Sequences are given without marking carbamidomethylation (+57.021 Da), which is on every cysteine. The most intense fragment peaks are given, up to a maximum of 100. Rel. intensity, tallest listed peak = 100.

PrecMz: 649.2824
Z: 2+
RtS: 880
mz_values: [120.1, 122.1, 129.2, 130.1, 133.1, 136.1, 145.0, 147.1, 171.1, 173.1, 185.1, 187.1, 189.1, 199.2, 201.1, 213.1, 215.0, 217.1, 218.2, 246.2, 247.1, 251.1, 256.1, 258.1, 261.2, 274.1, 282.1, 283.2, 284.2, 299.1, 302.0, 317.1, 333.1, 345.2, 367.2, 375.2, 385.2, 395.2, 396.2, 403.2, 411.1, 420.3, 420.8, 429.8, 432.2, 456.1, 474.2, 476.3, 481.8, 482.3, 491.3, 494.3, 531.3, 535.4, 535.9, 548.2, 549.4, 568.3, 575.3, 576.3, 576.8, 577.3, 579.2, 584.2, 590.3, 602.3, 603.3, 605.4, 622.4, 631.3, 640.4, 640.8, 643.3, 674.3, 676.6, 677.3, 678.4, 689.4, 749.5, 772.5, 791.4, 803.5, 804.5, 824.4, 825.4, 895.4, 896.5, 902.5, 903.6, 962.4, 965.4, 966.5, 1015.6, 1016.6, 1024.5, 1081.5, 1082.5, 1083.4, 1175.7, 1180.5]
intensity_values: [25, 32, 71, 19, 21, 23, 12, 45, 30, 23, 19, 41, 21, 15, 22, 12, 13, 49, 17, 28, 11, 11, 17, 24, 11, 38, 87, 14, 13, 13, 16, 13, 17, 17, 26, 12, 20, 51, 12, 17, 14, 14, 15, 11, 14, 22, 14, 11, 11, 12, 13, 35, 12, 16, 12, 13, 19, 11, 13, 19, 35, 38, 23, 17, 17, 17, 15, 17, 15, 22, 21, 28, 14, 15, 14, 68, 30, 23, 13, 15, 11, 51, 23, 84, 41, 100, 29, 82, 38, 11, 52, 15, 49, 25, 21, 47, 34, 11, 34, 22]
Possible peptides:
- TDGEAFSNDDVK, 99%
Modifications: none; Matched intensity: 34%; Cleavages seen: 9 of 11; Observed mass: 1296.550 Da; Order not fixed by the main ion series: T1-D2
Interpreted peaks: 895.4 y8, 824.4 y7, 129.2 y1-H2O, 677.3 y6, 217.1 b2, 1081.5 y10, 147.1 y1, 825.4 y7 isotope, 274.1 b3, 1082.5 y10 isotope, 678.4 y6 isotope, 896.5 y8 isotope, 246.2 y2, 120.1 imm(F), 189.1 a2, 640.4 precursor-H2O^2, 1024.5 y9, 385.2 b4-H2O, 403.2 b4, 590.3 y5, 256.1 b3-H2O, 474.2 b5, 375.2 a4, 476.3 y4

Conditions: This one is from Nitrosopumilus maritimus SCM1. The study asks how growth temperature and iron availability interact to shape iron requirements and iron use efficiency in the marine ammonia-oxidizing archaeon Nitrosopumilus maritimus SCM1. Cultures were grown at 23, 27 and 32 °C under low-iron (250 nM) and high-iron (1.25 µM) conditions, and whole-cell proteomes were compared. Experimental condition: strain: SCM1; material: whole cells; medium: trace metal clean medium with 1 mM ammonia. Cleaved with trypsin. The data come from Orbitrap Fusion. Fragment tolerance: 0.5 m/z.